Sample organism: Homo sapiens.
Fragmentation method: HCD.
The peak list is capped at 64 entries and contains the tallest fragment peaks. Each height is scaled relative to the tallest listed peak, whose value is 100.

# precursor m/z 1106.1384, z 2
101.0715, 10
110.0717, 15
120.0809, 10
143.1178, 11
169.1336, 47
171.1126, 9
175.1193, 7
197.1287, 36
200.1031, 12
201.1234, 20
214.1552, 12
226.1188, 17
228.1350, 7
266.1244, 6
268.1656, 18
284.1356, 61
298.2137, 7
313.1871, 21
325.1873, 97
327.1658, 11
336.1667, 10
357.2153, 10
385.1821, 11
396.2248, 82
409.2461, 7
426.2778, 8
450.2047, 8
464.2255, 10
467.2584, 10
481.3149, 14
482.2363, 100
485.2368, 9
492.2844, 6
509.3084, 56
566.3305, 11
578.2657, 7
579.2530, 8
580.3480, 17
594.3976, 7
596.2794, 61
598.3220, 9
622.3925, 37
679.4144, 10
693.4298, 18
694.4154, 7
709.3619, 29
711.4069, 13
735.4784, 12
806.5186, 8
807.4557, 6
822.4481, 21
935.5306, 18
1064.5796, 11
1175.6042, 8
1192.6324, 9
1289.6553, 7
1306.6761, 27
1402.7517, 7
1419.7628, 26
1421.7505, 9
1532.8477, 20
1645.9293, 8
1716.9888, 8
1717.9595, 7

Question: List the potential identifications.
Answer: AVPVQALLLNQELLLNPTHQ (98%)

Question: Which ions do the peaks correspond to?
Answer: 284.14 [y2+]; 385.18 [y3+]; 482.24 [y4+]; 596.28 [y5+]; 709.36 [y6+]; 822.45 [y7+]; 935.53 [y8+]; 1064.58 [y9+]; 1192.63 [y10+]; 1306.68 [y11+]; 1419.76 [y12+]; 1532.85 [y13+]; 1645.93 [y14+]; 171.11 [b2+]; 268.17 [b3+]; 566.33 [b6+]; 679.41 [b7+]; 266.12 [y2-H2O+]; 464.23 [y4-H2O+]; 578.27 [y5-H2O+]; 579.25 [y5-NH3+]; 1175.60 [y10-NH3+]; 1289.66 [y11-NH3+]; 143.12 [a2+]; 169.13 [int. VP-CO]; 197.13 [int. VP]; 200.10 [int. QA]; 228.14 [int. VQ]; 298.21 [int. ALL]; 313.19 [int. QAL]; 325.19 [int. PVQ]; 336.17 [int. PTH]; 396.22 [int. PVQA]; 485.24 [int. LNQE]; 509.31 [int. PVQAL]; 622.39 [int. PVQALL]; 101.07 [imm. Q]; 110.07 [imm. H]

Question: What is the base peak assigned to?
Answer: m/z 482.2363 is identified as y4+, representing the last 4 residues (PTHQ), charge 1+.

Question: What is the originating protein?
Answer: Beta-casein (CSN2, P05814), residues 190 to 209.

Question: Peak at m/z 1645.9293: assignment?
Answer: Ion y14+ is the peak at m/z 1645.9293: the last 14 residues (LLLNQELLLNPTHQ), charge 1+.

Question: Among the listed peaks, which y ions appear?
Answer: y2, y3, y4, y5, y6, y7, y8, y9, y10, y11, y12, y13 and y14.